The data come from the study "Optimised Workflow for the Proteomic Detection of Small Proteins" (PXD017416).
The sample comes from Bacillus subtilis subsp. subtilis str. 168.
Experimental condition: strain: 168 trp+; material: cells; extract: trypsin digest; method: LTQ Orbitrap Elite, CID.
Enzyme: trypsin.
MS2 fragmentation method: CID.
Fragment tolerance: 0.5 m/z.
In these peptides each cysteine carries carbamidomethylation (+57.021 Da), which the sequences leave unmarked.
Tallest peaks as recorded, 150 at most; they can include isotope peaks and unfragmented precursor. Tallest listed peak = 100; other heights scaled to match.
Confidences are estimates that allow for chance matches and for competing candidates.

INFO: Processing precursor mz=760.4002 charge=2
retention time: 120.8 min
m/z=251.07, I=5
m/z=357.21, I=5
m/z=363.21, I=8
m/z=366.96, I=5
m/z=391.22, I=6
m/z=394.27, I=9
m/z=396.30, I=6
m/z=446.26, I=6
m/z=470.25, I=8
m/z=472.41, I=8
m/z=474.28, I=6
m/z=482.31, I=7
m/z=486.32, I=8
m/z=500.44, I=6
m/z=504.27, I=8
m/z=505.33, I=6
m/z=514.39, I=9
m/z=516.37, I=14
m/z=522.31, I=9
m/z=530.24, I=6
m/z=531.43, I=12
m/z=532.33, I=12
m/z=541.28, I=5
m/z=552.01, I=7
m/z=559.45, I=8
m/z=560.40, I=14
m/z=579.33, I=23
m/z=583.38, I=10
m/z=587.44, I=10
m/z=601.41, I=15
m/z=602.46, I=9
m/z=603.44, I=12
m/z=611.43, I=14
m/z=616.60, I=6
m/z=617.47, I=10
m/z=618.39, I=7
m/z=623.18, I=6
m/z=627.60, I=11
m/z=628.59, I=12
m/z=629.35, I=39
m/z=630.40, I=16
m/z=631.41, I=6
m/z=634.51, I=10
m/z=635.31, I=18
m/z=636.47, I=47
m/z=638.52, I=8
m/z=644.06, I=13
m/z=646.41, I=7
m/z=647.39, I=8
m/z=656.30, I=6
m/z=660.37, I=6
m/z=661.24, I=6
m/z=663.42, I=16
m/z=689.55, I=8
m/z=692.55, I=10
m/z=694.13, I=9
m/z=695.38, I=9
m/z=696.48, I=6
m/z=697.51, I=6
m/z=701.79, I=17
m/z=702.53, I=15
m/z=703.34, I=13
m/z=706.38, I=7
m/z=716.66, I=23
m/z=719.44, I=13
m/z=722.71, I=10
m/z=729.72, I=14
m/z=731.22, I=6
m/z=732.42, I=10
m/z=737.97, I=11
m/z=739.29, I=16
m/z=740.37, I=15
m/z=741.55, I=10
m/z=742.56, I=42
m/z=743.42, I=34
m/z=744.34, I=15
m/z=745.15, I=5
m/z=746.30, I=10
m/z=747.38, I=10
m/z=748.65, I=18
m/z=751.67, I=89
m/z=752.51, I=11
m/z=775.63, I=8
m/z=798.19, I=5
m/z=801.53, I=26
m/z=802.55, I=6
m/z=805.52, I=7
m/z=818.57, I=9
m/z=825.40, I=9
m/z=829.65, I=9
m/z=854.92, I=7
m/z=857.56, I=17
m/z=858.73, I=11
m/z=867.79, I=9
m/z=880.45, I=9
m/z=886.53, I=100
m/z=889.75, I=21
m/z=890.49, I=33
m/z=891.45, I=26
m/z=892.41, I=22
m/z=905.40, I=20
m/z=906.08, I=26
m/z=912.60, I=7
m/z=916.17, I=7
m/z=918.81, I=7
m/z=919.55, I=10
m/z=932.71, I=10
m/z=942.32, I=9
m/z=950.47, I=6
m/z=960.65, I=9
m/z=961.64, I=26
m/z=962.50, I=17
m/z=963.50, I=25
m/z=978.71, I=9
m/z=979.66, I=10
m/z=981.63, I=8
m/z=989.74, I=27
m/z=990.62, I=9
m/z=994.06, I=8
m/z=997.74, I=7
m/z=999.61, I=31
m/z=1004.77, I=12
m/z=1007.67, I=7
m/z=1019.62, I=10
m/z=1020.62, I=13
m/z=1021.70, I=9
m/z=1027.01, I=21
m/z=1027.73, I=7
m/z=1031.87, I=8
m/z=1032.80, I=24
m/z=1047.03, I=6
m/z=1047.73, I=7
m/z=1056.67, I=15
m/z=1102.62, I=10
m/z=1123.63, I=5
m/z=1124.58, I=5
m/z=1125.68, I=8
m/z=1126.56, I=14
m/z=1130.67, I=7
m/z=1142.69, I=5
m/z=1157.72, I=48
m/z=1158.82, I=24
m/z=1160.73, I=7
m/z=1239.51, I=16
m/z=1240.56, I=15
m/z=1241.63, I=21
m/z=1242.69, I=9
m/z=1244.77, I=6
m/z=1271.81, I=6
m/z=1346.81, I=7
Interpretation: FTNPAGMVTEALLR - 99%
Mods: none
Elemental formula: C67H110N18O20S
Theoretical neutral mass: 1518.7864 Da
Precursor mass error: -0.4 ppm
Bonds covered: 8 of 13
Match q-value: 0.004
Protein match: Probable 6-phospho-beta-glucosidase (licH, P46320)
Residues: 148-161
Observed mass: 1518.786 Da
Peptide ends: one end was not made by the enzyme
Order not fixed by the main ion series: F1-T2, P4-A5, A11-R14
Peak annotations: 472.41: y4, 601.41: y5 +E, 702.53: y6 +T, 801.53: y7 +V, 932.71: y8 +M, 989.74: y9 +G, 1157.72: y11 +PA, 1271.81: y12 +N, 636.47: y12^2+, 363.21: b3 +FTN, 531.43: b5 +PA, 719.44: b7 +GM, 818.57: b8 +V, 919.55: b9 +T, 583.38: y5-H2O, 514.39: b5-NH3, 1102.62: b11-NH3, 560.40: a6, 751.67: precursor-H2O^2+, 802.55: y7 isotope, 990.62: y9 isotope, 1158.82: y11 isotope